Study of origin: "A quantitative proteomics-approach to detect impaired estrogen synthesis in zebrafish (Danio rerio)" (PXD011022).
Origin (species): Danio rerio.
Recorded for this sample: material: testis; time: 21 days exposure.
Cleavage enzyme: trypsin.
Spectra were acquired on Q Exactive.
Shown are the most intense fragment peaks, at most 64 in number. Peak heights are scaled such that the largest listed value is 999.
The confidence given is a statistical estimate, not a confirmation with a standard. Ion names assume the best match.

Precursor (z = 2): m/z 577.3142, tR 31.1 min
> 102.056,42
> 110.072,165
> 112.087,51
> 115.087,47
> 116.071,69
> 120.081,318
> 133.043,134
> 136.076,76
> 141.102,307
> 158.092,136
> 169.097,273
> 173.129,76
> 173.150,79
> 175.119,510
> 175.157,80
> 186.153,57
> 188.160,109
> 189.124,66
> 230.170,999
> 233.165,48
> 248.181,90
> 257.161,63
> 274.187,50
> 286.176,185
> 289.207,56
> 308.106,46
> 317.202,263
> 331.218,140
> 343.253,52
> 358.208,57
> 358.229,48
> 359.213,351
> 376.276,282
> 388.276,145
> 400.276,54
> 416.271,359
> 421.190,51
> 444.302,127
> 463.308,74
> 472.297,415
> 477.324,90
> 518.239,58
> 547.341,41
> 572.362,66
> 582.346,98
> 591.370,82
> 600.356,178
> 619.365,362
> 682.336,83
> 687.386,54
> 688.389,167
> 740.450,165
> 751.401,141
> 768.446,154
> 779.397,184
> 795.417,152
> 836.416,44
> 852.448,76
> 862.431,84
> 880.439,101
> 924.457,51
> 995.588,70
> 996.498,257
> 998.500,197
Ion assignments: 230.170 intact tag; 175.119 y1; 472.297 b2; 619.365 b3; 359.213 b1; 120.081 F immonium; 779.397 b4; 795.417 y6; 751.401 a4; 331.218 a1; 158.092 y1-NH3; 133.043 C(cam) immonium; 444.302 a2; 880.439 b5; 862.431 b5-H2O; 682.336 y5; 591.370 a3; 852.448 a5; 257.161 y2-NH3; 518.239 y4-NH3; 358.208 y3-NH3; 112.087 R-NH3 immonium; 421.190 int. LFC[+57.0215]; 274.187 y2; 102.056 E immonium
Top hit: [+229.1629]-ELFC[+57.0215]TVR
Reliability: very high, 99%
Not ruled out: none in contention
Modifications: a TMT 6/10/11-plex tag on the N-terminus and carbamidomethylation on C4
Formula: C48[13C]4H85N12[15N]O14S
Calculated mass: 1152.6164 Da
Backbone bonds with an ion: 6 of 6
From protein: Translin (tsn, Q4V9N1)
Taxon: Danio rerio
Observed mass: 1152.614 Da
Order taken from the database: none